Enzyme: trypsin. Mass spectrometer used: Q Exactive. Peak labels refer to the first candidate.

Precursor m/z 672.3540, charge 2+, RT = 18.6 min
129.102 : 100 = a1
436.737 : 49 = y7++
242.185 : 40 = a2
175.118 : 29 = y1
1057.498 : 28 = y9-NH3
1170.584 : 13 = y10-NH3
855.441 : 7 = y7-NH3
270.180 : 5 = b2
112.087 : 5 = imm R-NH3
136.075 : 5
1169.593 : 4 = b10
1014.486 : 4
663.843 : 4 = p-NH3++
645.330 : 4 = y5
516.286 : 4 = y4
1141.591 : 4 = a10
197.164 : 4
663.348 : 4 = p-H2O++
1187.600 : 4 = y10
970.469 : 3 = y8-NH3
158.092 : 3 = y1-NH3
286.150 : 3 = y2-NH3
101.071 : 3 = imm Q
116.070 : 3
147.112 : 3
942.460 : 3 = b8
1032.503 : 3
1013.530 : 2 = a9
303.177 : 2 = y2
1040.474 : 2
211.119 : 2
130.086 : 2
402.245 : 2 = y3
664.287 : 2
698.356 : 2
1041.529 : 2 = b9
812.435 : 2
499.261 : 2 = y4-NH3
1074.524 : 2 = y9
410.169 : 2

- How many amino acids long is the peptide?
  It contains 11 residues.

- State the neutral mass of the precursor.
  Neutral mass: 1342.693 Da; formula: (m/z − 1.00728) × 2.

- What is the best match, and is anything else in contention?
  (cam)-VISDARENVQR (probable)

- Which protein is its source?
  Serum amyloid A protein (A0A9L0T4F7), residues 131 to 141; the same sequence is also encoded elsewhere (other genes: 3).

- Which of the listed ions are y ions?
  y1, y2, y3, y4, y5, y7, y9 and y10.